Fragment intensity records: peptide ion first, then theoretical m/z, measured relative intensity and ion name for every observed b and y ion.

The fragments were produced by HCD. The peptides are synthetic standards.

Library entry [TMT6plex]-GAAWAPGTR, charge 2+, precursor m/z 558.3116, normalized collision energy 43
175.119 68 y1
276.167 5 y2
287.192 24 b1
333.188 3 y3
344.182 3 y6++
358.229 39 b2
415.219 1 y8++
429.266 100 b3
430.241 43 y4
501.278 17 y5
615.345 75 b4
686.382 41 b5
758.394 8 y7
829.432 5 y8
840.457 3 b7

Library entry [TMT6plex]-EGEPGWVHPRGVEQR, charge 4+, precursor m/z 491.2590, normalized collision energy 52
175.119 49 y1
303.178 56 y2
359.213 88 b1
372.709 2 y6++
416.234 100 b2
421.236 20 y7++
432.220 4 y3
489.765 6 y8++
531.289 4 y4
539.299 16 y9++
545.277 71 b3
588.310 18 y5
632.339 1 y10++
642.330 10 b4
660.850 3 y11++
699.351 14 b5
841.464 1 y7

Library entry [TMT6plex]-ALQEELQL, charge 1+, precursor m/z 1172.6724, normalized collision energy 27
260.160 2 y2
301.207 17 b1
414.291 28 b2
542.350 40 b3
671.393 45 b4
759.388 2 y6
800.435 94 b5
872.472 3 y7
913.519 100 b6
1041.578 98 b7

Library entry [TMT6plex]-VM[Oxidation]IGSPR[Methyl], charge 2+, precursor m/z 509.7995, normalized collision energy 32
189.135 73 y1
286.187 32 y2
329.239 100 b1
430.241 38 y4
476.274 32 b2
543.325 37 y5
589.358 23 b3
646.380 17 b4
690.360 28 y6
733.412 69 b5
830.464 13 b6

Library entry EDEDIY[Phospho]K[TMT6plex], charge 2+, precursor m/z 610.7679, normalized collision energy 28
245.077 12 b2
374.119 5 b3
376.276 29 y1
424.212 19 y4++
488.733 7 y5++
489.146 12 b4
546.247 2 y6++
619.305 100 y2
732.389 16 y3
847.416 15 y4
976.459 1 y5

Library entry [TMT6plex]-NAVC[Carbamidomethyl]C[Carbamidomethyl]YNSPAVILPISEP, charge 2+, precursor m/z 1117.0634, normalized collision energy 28
116.071 12 y1
332.145 10 y3
344.213 3 b1
415.250 5 b2
445.229 2 y4
514.319 21 b3
542.282 100 y5
655.366 36 y6
674.349 12 b4
768.450 2 y7
834.380 10 b5
997.443 21 b6
1035.609 3 y10
1111.486 36 b7
1198.518 72 b8
1366.608 22 b10
1465.677 41 b11
1578.761 52 b12
1691.845 60 b13

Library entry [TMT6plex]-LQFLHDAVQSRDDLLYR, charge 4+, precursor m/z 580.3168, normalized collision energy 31
175.119 13 y1
338.182 2 y2
343.254 5 b1
434.766 18 b5++
451.266 4 y3
471.313 26 b2
492.279 26 b6++
508.954 3 b11+++
519.272 2 y8++
527.798 10 b7++
529.934 55 y13+++
547.297 3 b12+++
564.350 18 y4
567.629 6 y14+++
577.332 8 b8++
583.302 6 y9++
585.639 12 b13+++
618.381 58 b3
623.334 7 b14+++
632.836 14 y10++
641.361 3 b9++
661.028 4 b15+++
668.354 47 y11++
679.377 5 y5
715.383 2 b16+++
725.868 100 y12++
731.465 51 b4
794.404 81 y6
850.939 6 y14++
877.955 2 b13++
934.497 5 b14++
991.039 5 b15++

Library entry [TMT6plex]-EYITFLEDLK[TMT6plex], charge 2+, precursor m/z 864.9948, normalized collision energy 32
359.213 36 b1
376.276 57 y1
489.360 100 y2
522.276 48 b2
604.387 34 y3
635.360 57 b3
733.429 30 y4
736.408 40 b4
846.513 35 y5
883.476 32 b5
993.582 29 y6
996.560 23 b6
1094.630 61 y7
1125.603 23 b7
1207.714 28 y8
1240.630 83 b8
1370.777 37 y9